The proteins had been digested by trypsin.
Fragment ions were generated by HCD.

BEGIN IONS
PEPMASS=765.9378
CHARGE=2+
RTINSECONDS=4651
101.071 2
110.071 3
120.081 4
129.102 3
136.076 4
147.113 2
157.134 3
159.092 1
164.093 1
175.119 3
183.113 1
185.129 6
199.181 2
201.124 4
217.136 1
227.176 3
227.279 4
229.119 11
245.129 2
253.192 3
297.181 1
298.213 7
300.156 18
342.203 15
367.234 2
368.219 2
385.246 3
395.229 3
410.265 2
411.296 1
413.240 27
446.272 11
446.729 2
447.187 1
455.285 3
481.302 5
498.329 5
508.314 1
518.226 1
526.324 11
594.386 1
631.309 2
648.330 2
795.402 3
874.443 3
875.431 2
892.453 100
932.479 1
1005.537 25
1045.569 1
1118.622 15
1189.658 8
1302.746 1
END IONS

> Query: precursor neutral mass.
With 1.00728 as the proton mass, (m/z − 1.00728) × 2 = 1529.861 Da.

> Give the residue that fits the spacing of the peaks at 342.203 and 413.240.
A residue mass of 71.037, that of alanine (A), matches the observed gap of 71.037.

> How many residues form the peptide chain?
It has 14 residues.

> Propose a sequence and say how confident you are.
IDLALLPFSDALSR
Est. probability: 90%

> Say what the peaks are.
175.119 = y1 | 446.272 = y4 | 648.330 = y6 | 795.402 = y7 | 892.453 = y8 | 446.729 = y8++ | 1005.537 = y9 | 1118.622 = y10 | 1189.658 = y11 | 1302.746 = y12 | 229.119 = b2 | 342.203 = b3 | 413.240 = b4 | 526.324 = b5 | 631.309 = y6-NH3 | 874.443 = y8-H2O | 875.431 = y8-NH3 | 395.229 = b4-H2O | 508.314 = b5-H2O | 201.124 = a2 | 385.246 = a4 | 498.329 = a5 | 157.134 = int(LA-CO) | 185.129 = int(LA) | 199.181 = int(LL-CO) | 217.136 = int(PF-CO) | 227.176 = int(LL) | 245.129 = int(PF) | 298.213 = int(LAL) | 300.156 = int(DLA) | 411.296 = int(LALL) | 447.187 = int(PFSD) | 518.226 = int(PFSDA) | 120.081 = imm. F

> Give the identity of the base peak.
Ion y8 is the peak at m/z 892.453: the last 8 residues (PFSDALSR), charge 1+.

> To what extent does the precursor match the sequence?
Error +10.3 ppm vs. calculated m/z 765.9299.